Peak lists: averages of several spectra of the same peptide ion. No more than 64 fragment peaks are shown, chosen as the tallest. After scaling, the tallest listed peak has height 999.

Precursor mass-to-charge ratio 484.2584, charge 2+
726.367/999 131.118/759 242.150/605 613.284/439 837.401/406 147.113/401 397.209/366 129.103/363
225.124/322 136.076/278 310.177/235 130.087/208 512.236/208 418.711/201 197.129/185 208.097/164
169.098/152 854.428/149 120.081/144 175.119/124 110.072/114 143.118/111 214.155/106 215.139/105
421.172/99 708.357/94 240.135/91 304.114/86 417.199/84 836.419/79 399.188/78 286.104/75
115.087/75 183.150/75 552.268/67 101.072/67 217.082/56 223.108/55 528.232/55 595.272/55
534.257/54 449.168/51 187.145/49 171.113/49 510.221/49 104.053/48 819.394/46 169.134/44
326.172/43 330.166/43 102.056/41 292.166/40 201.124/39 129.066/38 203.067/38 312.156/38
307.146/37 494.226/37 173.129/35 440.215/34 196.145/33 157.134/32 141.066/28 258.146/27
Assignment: LQLTDSYK, probability 99%
Calculated monoisotopic mass: 966.5022 Da
Explained intensity: 69%
Backbone bonds with an ion: 7 of 7
Fragment annotation: y6 at 726.367, b2 at 242.150, y5 at 613.284, y7-NH3 at 837.401, y1 at 147.113, y3 at 397.209, y1-H2O at 129.103, b2-NH3 at 225.124, imm. Y at 136.076, y2 at 310.177, y1-NH3 at 130.087, y4 at 512.236, y7-H2O(2+) at 418.711, int(LT-H2O) at 197.129, y7 at 854.428, a2 at 214.155, int(LT) at 215.139, y6-H2O at 708.357, int(TDS) at 304.114, int(LTDS) at 417.199, y7-H2O at 836.419, int(TDS-H2O) at 286.104, imm. Q at 101.072, int(TD) at 217.082, y5-H2O at 595.272, int(LT-CO) at 187.145, int(LTD) at 330.166, y2-H2O at 292.166, int(DS) at 203.067, int(LTD-H2O) at 312.156, y5(2+) at 307.146, y4-H2O at 494.226

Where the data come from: This sample is of Escherichia coli origin. The fragments were produced by HCD.